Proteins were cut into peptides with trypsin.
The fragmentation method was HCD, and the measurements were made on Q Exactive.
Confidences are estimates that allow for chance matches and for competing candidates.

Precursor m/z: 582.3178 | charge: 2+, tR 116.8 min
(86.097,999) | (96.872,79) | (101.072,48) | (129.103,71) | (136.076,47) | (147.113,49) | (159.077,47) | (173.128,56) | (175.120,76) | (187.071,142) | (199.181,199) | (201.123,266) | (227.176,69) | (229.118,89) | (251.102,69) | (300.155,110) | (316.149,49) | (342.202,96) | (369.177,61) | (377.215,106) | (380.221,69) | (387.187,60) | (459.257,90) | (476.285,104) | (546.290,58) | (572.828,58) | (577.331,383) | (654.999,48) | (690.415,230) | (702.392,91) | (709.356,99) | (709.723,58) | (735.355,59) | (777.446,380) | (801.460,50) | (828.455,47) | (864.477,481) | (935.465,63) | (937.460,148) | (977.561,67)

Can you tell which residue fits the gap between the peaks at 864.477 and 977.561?
Observed difference: 113.084. Matching residue: leucine or isoleucine (L/I). Residue mass: 113.084.

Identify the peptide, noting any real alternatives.
ADLSSLTVTTR
Match confidence: high, 99%

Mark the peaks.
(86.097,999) L/I immonium | (96.872,79) ? | (101.072,48) ? | (129.103,71) ? | (136.076,47) ? | (147.113,49) ? | (159.077,47) a2 | (173.128,56) int LS-28 | (175.120,76) y1 | (187.071,142) b2 | (199.181,199) ? | (201.123,266) int LS | (227.176,69) ? | (229.118,89) int DL | (251.102,69) ? | (300.155,110) b3 | (316.149,49) int DLS | (342.202,96) ? | (369.177,61) b4-18 | (377.215,106) y3 | (380.221,69) y7-18^2 | (387.187,60) b4 | (459.257,90) y4-17 | (476.285,104) y4 | (546.290,58) ? | (572.828,58) ? | (577.331,383) y5 | (654.999,48) ? | (690.415,230) y6 | (702.392,91) ? | (709.356,99) ? | (709.723,58) ? | (735.355,59) ? | (777.446,380) y7 | (801.460,50) ? | (828.455,47) ? | (864.477,481) y8 | (935.465,63) ? | (937.460,148) ? | (977.561,67) y9

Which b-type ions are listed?
b2, b3 and b4.

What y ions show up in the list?
y1, y3, y4, y5, y6, y7, y8 and y9.

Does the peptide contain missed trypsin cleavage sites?
None present.